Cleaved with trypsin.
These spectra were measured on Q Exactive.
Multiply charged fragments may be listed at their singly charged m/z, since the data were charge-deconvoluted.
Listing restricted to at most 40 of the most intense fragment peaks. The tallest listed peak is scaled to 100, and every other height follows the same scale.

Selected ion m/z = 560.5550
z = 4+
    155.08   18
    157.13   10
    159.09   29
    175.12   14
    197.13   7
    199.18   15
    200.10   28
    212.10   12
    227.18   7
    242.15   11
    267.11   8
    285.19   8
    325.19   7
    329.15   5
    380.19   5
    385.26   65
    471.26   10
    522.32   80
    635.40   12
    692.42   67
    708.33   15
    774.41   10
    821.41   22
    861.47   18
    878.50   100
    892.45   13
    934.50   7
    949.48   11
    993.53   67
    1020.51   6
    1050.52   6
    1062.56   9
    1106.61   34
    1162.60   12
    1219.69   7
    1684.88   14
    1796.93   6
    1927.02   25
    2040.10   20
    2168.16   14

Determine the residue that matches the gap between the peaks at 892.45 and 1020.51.
The two peaks differ by 128.06; this matches glutamine (Q), residue mass 128.06.

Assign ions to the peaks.
175.12: y1 +R, 385.26: y3 +PI, 522.32: y4 +H, 635.40: y5 +I, 692.42: y6 +G, 878.50: y7 +W, 993.53: y8 +D, 1106.61: y9 +L, 1219.69: y10 +L, 774.41: y13++ +AEQ, 1684.88: y14 +H, 1927.02: y16 +LE, 2040.10: y17 +L, 2168.16: y19 +GA, 200.10: b3 +AGA, 892.45: b9, 1020.51: b10 +Q, 861.47: y7-NH3, 199.18: LL-CO internal, 227.18: LL internal, 242.15: QL internal, 267.11: EH internal, 329.15: AEQ internal, 380.19: LEH internal, 159.09: immonium W

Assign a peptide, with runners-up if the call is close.
AGALLEHAEQLLDWGIHPIR
Assignment confidence: 0.99

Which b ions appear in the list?
b3, b9 and b10.

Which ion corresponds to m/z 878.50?
It is y7 at m/z 878.50: the last 7 residues (WGIHPIR), charge 1+.

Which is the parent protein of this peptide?
T-complex protein 1 subunit epsilon (NEMVEDRAFT_v1g233945, A7RGP0), residues 119 to 138 (other genes whose proteins hold it: 1).

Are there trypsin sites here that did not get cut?
No site was missed.